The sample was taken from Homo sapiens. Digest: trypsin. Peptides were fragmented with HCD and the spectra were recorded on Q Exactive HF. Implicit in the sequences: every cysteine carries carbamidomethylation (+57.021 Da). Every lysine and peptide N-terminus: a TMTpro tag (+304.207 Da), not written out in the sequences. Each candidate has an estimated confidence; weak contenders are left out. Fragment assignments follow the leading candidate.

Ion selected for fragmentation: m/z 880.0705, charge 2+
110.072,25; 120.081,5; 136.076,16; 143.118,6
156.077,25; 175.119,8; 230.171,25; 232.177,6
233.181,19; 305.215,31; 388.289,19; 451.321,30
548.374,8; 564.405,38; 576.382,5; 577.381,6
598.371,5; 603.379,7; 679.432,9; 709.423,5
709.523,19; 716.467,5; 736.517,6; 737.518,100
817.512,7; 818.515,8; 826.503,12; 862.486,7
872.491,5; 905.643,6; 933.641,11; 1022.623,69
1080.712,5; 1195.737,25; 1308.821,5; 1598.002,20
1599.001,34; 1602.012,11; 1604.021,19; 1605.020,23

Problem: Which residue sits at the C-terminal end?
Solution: Lysine, written K.

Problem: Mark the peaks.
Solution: 120.081 = imm. F, 305.215 = intact tag, 451.321 = y1, 564.405 = y2, 598.371 = b5²⁺, 679.432 = y3, 709.523 = a1, 737.518 = b1, 826.503 = y4, 905.643 = a3, 933.641 = b3, 1022.623 = y6, 1080.712 = b4, 1195.737 = b5, 1308.821 = b6

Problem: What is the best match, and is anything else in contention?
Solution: KPVFDLK (prob. 0.99)